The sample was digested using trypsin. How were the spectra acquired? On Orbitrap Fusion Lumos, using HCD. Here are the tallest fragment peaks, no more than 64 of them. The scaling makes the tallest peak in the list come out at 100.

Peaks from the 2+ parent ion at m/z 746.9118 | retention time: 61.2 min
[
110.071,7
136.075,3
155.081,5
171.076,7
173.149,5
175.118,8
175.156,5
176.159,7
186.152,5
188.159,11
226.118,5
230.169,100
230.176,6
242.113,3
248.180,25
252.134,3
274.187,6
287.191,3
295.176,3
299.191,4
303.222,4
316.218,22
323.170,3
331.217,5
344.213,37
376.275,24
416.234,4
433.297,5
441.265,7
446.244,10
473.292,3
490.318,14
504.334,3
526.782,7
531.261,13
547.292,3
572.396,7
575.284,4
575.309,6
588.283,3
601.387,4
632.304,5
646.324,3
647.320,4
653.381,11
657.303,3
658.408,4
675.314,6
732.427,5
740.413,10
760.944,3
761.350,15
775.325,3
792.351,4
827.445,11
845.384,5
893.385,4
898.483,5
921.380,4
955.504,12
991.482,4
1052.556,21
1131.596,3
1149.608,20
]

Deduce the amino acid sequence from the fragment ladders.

Precursor m/z 746.9118, charge 2+, neutral mass 1491.809 Da.

Start at 19.018 (water plus a proton) and follow the y series from the C-terminus:
y1 376.275: +357.257 = K(+229.16)
y2 490.318: +114.043 = N
y3 653.381: +163.063 = Y
y4 740.413: +87.032 = S
y5 827.445: +87.032 = S
y6 898.483: +71.038 = A
y7 955.504: +57.021 = G
y8 1052.556: +97.052 = P
y9 1149.608: +97.052 = P
Final y -> MH+: 343.21 = N with the terminal +229.16

For the b series, read from the N-terminus and start from a proton (1.007):
b1 344.213: +343.206 = N with the terminal +229.16
b2 441.265: +97.052 = P

It matches (tmt)-NPPGASSYNK(tmt), which is 1491.809 Da by calculation.

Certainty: 99%
Interpreted peaks: 230.17 -> whole tag; 344.21 -> b1; 376.28 -> y1; 316.22 -> a1; 1052.56 -> y8; 1149.61 -> y9; 490.32 -> y2; 955.50 -> y7; 827.45 -> y5; 653.38 -> y3; 740.41 -> y4; 441.27 -> b2; 526.78 -> y8²⁺; 575.31 -> y9²⁺; 898.48 -> y6; 226.12 -> internal-PGA; 323.17 -> internal-PPGA; 1131.60 -> y9-H2O; 473.29 -> y2-NH3; 252.13 -> internal-PPG; 136.08 -> imm(Y)
Probable second peptide in the scan: (tmt)-TDEADC(cam)PVK(tmt)/2 at m/z 746.89, with 446.24 -> b2; 572.40 -> y3; 575.28 -> b3; 646.32 -> b4; 732.43 -> y4; 761.35 -> b5; 921.38 -> b6